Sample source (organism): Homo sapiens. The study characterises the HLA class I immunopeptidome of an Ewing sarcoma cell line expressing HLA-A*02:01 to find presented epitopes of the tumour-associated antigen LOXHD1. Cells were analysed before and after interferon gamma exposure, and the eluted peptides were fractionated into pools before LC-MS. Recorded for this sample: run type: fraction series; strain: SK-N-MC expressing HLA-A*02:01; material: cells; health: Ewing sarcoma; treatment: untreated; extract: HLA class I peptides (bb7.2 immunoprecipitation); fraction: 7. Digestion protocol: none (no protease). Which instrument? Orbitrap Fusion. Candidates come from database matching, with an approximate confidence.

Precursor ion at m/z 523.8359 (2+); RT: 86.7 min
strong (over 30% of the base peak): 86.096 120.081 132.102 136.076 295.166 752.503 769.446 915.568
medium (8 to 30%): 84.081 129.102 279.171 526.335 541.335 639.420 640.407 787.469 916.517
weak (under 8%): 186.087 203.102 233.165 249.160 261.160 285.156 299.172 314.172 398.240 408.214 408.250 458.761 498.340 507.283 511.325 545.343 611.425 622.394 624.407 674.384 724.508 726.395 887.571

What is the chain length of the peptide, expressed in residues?
Its length is 9 residues.

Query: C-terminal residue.
Leucine or isoleucine (L/I)

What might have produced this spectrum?
KLGQVLIYL (high)

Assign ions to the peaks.
- K-17 immonium, 84.081
- L/I immonium, 86.096
- y1, 132.102
- Y immonium, 136.076
- GQ internal, 186.087
- GQV internal, 285.156
- y2, 295.166
- LGQ internal, 299.172
- LGQV internal, 398.240
- y3, 408.250
- a5, 498.340
- b5, 526.335
- a6, 611.425
- b6-17, 622.394
- b6, 639.420
- a7, 724.508
- b7, 752.503
- a8, 887.571
- b8, 915.568
Apparently also in the isolation window: KVAELVEFL, charge 2, m/z 524.31; its peaks: y2 279.171, y3 408.214, y4 507.283, b5 541.335, b6 640.407, b7 769.446, b8 916.517